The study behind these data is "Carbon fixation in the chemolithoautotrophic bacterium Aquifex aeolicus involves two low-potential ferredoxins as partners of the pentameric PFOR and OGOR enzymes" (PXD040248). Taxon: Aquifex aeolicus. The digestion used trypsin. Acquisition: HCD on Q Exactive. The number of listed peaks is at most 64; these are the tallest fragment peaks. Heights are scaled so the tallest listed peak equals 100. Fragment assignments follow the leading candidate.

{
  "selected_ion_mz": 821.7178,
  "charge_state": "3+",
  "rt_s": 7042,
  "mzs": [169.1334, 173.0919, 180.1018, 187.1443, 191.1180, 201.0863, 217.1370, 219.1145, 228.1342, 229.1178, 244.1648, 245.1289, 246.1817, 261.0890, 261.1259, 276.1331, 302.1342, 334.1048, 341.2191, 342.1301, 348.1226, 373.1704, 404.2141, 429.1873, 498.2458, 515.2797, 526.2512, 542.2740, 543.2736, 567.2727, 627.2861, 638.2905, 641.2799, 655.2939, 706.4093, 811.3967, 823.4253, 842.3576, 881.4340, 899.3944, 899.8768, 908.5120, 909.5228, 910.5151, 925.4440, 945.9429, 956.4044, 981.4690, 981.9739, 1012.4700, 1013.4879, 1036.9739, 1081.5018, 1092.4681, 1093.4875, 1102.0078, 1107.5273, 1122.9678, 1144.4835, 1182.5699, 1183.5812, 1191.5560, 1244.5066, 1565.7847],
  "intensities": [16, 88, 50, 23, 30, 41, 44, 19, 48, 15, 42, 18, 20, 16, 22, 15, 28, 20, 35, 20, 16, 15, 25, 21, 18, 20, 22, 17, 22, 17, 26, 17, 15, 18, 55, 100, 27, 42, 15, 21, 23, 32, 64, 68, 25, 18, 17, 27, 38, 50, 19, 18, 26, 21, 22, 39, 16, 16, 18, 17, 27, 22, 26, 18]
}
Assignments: y2 +VK (246.1817) | y6 (706.4093) | y14 2+ (881.4340) | y15 2+ +E (945.9429) | y16 2+ +A (981.4690) | y18 2+ +AE (1081.5018) | b2 +TA (173.0919) | b3 +E (302.1342) | b4 +A (373.1704) | b10 (1093.4875) | y17-H2O 2+ (1036.9739) | y16 2+ isotope (981.9739)
Proposed peptides:
#1 TAEAEAEVEYYEKEDPSIYVK (strong)
Elemental formula: C110H163N23O41; Monoisotopic mass: 2462.1377 Da; Cleavages seen: 9 of 20; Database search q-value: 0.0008; Taxon: Aquifex aeolicus; Precursor neutral mass: 2462.132 Da; Residues the ladder does not order: T1-A2, V8-Y10, Y11-D15, P16-Y19, V20-K21